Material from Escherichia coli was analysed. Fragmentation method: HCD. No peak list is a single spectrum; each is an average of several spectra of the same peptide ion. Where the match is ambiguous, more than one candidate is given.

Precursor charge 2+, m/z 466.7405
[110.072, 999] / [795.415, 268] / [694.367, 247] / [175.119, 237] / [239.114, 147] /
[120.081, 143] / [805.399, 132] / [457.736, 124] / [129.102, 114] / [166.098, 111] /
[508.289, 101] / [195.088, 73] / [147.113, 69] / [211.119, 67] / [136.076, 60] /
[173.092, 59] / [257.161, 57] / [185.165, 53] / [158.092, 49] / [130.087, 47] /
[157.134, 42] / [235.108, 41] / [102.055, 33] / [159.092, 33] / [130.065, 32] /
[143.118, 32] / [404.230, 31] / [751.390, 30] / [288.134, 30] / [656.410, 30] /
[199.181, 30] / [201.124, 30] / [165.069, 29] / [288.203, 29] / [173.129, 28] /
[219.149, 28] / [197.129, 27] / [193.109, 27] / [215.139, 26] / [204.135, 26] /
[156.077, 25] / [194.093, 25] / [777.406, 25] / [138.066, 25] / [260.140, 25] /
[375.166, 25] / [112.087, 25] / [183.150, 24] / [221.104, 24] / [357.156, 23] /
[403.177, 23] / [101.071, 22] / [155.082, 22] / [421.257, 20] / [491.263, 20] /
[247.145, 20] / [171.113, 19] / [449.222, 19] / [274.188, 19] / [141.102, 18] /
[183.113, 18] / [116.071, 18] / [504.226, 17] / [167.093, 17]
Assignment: HTWSFVR (prob. 99%)
Chemical formula: C44H61N13O10
Calculated monoisotopic mass: 931.4664 Da
Cleavages seen: 6 of 6
Fragment assignments:
175.119 → y1 +R
274.188 → y2 +V
421.257 → y3 +F
508.289 → y4 +S
694.367 → y5 +W
795.415 → y6 +T
239.114 → b2 +HT
158.092 → y1-NH3
257.161 → y2-NH3
404.230 → y3-NH3
491.263 → y4-NH3
777.406 → y6-H2O
221.104 → b2-H2O
211.119 → a2
457.736 → prec-H2O²⁺
219.149 → internal FV-CO
235.108 → internal SF
247.145 → internal FV
260.140 → internal TW-CO
288.134 → internal TW
357.156 → internal TWS-H2O
375.166 → internal TWS
110.072 → imm H
112.087 → imm R-NH3
120.081 → imm F
159.092 → imm W